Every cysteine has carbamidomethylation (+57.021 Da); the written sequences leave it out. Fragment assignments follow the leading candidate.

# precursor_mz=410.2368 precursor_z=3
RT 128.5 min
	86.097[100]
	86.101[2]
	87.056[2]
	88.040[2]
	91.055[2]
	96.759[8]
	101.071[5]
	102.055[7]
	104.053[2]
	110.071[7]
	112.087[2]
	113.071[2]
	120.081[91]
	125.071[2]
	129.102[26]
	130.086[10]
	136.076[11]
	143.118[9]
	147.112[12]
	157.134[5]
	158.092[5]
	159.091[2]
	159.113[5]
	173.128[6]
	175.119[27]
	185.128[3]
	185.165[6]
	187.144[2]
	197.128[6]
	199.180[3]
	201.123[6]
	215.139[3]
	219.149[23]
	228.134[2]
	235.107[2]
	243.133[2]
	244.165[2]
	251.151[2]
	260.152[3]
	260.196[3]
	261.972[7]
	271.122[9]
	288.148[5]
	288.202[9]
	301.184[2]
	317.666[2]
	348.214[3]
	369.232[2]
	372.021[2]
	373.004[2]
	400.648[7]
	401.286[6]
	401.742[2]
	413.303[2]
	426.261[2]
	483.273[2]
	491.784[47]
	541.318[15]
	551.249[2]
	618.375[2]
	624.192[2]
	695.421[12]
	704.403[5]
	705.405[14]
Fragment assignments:
y1	175.119
y6	695.421
y6(2+)	348.214
y7(2+)	426.261
y8(2+)	491.784
y9(2+)	541.318
y1-NH3	158.092
y8-NH3(2+)	483.273
a2	219.149
Imm-Q	101.071
Imm-M	104.053
Imm-R-NH3	112.087
Imm-F	120.081
Rank 1: FVMRPPQVVR [98%]
Modifications: none; Precursor error: -2.0 ppm; Share of listed intensity explained: 41%; Protein match: Eukaryotic translation initiation factor 2 subunit 2 (TRIADDRAFT_23922, B3RV91); Protein positions: 46-55; Precursor neutral mass: 1227.689 Da; Order not fixed by the main ion series: P5-V9

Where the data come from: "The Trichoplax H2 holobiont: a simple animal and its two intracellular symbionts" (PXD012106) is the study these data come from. The biological material was derived from Trichoplax sp. H2. The sample: material: whole animals. enzyme=trypsin. How were the spectra acquired? On Q Exactive, using HCD.